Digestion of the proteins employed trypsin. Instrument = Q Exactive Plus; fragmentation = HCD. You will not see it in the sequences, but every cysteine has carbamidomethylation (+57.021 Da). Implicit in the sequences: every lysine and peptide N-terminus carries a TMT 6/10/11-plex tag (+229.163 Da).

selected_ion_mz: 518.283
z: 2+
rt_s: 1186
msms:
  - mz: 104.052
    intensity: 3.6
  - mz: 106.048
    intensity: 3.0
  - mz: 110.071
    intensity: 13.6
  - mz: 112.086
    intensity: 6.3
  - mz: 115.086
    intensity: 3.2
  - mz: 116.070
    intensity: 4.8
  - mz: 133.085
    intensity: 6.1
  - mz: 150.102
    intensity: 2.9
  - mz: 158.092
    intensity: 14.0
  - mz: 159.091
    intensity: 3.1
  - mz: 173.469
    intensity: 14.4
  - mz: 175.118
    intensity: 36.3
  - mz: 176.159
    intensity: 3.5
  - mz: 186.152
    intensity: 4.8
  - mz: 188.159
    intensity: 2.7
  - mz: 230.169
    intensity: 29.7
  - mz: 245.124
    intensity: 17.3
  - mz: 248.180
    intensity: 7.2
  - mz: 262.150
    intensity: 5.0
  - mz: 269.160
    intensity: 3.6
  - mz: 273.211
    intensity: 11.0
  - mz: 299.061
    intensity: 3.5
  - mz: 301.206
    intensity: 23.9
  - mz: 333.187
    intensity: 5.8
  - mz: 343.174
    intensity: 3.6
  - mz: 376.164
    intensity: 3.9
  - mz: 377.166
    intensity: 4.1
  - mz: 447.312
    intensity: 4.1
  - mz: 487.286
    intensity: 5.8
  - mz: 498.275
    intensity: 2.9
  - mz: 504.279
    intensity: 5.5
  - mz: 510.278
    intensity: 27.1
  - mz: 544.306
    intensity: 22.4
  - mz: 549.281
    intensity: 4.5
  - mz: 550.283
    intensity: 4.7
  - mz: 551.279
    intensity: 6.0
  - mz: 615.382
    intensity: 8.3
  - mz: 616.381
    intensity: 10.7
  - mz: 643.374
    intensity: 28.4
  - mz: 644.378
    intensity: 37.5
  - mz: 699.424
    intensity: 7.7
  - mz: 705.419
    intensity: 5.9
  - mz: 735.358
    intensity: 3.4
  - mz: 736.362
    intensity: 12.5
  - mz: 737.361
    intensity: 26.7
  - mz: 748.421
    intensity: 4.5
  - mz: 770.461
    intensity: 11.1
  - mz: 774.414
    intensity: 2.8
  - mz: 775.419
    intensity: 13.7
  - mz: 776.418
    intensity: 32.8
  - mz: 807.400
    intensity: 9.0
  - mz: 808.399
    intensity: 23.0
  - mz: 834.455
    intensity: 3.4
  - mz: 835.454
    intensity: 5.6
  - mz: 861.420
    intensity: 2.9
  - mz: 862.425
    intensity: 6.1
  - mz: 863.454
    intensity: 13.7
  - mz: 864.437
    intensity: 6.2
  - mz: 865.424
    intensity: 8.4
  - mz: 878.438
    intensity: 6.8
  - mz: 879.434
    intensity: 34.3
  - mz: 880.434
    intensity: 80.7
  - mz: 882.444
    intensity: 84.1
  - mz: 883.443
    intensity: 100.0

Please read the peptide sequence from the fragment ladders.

The precursor ion (m/z 518.283, charge 2+) has a neutral mass of 1034.551 Da.

y series, reading in from the C-terminus, initial value water plus a proton (19.018):
y1 175.118: +156.100 = R
y2 262.150: +87.032 = S
y 549.281: +287.131 = a mass that would fit M + R, or T + W
y 735.358: +186.077 = W
Mass difference, last y ion to MH+: 300.20 = A with the terminal +229.16

Reading the b ions from the N-terminus, with a proton (1.007) as the start:
b1 301.206: +300.199 = A with the terminal +229.16
b2 487.286: +186.080 = W
b3 544.306: +57.020 = G
b4 643.374: +99.068 = V
b5 774.414: +131.040 = M
Final b -> MH+ less water: 243.13 = a mass that would fit R + S

Spectrum assigned to AWGVMSR (calc. 1034.553 Da).

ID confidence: 99%
Fragment matches:
| m/z | ion |
|---|---|
| 104.052 | imm. M |
| 112.086 | imm. R-17 |
| 158.092 | y1-17 |
| 159.091 | imm. W |
| 175.118 | y1 |
| 230.169 | whole tag |
| 245.124 | y2-17 |
| 262.150 | y2 |
| 273.211 | a1 |
| 301.206 | b1 |
| 343.174 | internal WGV |
| 376.164 | y3-17 |
| 487.286 | b2 |
| 544.306 | b3 |
| 549.281 | y5 |
| 615.382 | a4 |
| 643.374 | b4 |
| 735.358 | y6 |
| 774.414 | b5 |